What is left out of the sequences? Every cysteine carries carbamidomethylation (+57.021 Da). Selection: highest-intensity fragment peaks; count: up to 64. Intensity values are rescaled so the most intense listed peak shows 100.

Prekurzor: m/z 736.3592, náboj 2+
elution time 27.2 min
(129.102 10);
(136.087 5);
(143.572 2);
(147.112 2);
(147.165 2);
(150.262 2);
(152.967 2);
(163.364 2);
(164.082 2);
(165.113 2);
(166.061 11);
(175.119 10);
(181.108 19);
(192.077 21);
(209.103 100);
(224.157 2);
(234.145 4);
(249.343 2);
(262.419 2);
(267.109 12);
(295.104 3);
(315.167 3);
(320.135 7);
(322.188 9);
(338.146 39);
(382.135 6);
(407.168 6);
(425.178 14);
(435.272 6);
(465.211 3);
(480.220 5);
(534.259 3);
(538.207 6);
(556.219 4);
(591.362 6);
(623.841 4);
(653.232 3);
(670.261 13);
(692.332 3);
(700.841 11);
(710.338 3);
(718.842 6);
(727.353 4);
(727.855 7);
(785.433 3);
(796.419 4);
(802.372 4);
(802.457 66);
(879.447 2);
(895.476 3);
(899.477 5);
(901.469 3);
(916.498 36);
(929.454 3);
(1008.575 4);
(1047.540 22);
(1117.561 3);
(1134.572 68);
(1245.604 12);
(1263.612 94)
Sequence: AHESMNPNGVIFR
Match confidence: 99%
Modifications: none
Theoretical neutral mass: 1470.7038 Da
Explained intensity: 81%
Organism: Flavobacterium johnsoniae
Precursor neutral mass: 1470.704 Da
Order taken from the database: P7-N8, G9-V10
Annotation: b2 209.103, y11 1263.612, y10 1134.572, y7 802.457, b3 338.146, y8 916.498, y9 1047.540, a2 181.108, b4 425.178, b6 670.261, y11-H2O 1245.604, int. HE 267.109, y12++ 700.841, y1 175.119, y2 322.188, b3-H2O 320.135, precursor-H2O++ isotope 727.855, b4-H2O 407.168, y5 591.362, y3 435.272, b5-H2O 538.207, y8-NH3 899.477, b5 556.219, precursor-H2O++ 727.353, y7-NH3 785.433, y12-NH3++ 692.332, b6-NH3 653.232

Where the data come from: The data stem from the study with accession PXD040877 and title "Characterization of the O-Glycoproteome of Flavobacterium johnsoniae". The sample analysed here came from Flavobacterium johnsoniae UW101. Recorded for this sample: strain: UW101; extract: SDS-PAGE gel bands, trypsin digest. The sample was digested using trypsin. Acquired on Orbitrap Fusion Lumos.